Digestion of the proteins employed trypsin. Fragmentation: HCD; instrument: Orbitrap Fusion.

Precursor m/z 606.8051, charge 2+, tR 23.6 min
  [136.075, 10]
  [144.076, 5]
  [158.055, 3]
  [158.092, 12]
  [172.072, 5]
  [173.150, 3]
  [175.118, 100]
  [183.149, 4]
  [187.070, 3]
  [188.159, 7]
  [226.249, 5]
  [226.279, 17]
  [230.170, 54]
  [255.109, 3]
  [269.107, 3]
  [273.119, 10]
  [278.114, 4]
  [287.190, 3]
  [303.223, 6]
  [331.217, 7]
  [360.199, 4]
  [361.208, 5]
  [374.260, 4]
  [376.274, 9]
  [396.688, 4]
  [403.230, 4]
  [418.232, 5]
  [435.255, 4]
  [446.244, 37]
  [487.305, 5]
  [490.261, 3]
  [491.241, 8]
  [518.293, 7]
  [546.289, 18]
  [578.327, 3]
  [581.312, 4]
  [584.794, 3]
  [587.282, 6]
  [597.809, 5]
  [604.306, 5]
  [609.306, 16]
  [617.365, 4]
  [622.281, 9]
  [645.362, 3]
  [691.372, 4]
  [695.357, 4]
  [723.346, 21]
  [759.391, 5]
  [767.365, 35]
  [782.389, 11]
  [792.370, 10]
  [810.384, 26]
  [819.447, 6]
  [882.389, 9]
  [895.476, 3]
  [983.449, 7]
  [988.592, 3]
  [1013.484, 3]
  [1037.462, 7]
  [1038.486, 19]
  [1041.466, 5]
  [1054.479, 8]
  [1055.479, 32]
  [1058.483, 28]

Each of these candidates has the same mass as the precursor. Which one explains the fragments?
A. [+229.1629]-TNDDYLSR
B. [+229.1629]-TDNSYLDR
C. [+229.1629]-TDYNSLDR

Candidate C: [+229.1629]-TDYNSLDR. b and y ion matches: 4 for A, 8 for B and 12 for C.

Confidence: almost certain
Explained peaks:
y(1) 175.118
intact tag 230.170
b(2) 446.244
y(6) 767.365
b(5) 810.384
b(4) 723.346
b(7) 1038.486
b(3) 609.306
y(1)-NH3 158.092
a(5) 782.389
y(2)-NH3 273.119
imm. Y 136.075
b(5)-H2O 792.370
y(7) 882.389
b(1) 331.217
a(1) 303.223
y(5)-NH3 587.282
precursor-H2O++ 597.809
y(5) 604.306
y(3) 403.230
YN internal 278.114
a(3) 581.312
a(4) 695.357
y(4) 490.261